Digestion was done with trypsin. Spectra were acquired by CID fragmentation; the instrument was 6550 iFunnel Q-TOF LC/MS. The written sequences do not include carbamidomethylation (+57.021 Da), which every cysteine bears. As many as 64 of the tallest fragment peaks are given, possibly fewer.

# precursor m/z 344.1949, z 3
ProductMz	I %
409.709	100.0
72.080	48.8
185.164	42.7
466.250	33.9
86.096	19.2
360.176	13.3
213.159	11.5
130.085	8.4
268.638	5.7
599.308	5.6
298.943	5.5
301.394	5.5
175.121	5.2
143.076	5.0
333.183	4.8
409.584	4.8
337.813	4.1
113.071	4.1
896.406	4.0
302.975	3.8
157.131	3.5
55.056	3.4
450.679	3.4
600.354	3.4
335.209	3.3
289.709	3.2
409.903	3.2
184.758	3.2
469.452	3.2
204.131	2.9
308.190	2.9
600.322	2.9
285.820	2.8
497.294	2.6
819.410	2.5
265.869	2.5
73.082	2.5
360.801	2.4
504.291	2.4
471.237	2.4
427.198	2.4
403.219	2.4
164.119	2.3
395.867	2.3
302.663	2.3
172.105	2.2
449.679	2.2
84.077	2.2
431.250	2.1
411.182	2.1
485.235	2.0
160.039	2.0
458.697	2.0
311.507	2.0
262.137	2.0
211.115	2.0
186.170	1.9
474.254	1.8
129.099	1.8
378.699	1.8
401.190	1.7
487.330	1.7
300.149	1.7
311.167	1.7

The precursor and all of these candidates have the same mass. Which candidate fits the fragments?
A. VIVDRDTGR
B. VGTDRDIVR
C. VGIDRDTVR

Best fit: A
Count of matched b and y ions: 7 for A, 2 for B and 2 for C.

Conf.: 98%
Ions assigned: y7^2 at 409.709 | imm V at 72.080 | a2 at 185.164 | y8^2 at 466.250 | imm L/I at 86.096 | y6^2 at 360.176 | b2 at 213.159 | y1 at 175.121 | y3 at 333.183 | y5^2 at 302.663 | y7-17^2 at 401.190